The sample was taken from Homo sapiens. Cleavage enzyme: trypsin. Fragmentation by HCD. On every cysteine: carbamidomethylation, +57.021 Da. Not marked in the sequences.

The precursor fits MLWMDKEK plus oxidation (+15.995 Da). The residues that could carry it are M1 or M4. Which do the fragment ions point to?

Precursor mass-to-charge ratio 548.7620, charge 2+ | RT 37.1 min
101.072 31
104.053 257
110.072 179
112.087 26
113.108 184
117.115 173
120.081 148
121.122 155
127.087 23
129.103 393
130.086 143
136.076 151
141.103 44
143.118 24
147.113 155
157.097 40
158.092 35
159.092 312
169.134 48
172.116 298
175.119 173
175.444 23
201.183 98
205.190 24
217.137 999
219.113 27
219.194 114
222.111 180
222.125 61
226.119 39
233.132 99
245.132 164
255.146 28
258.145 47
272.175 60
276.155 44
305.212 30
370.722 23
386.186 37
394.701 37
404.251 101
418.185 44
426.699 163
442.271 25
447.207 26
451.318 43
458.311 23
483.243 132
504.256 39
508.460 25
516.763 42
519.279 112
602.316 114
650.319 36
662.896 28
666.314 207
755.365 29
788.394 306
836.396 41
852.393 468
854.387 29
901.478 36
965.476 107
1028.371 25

Checked against b2 at 245.132, y5 at 666.314 and y6 at 852.393: M4 fits, no fit for M1. Site assignment: M4 (MLWM(+15.99)DKEK).

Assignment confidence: very high
Marked peaks:
m/z 217.137: a2
m/z 852.393: y6
m/z 129.103: y1-H2O
m/z 159.092: immonium W
m/z 788.394: y6-CH4SO
m/z 104.053: immonium M
m/z 666.314: y5
m/z 245.132: b2
m/z 426.699: y6++
m/z 147.113: y1
m/z 130.086: y1-NH3
m/z 483.243: y7++
m/z 602.316: y5-CH4SO
m/z 519.279: y4
m/z 965.476: y7
m/z 404.251: y3
m/z 258.145: y2-H2O
m/z 276.155: y2
m/z 418.185: y6-NH3++
m/z 516.763: p-CH4SO++
m/z 394.701: y6-CH4SO++
m/z 901.478: y7-CH4SO
m/z 447.207: LWM(+15.99) internal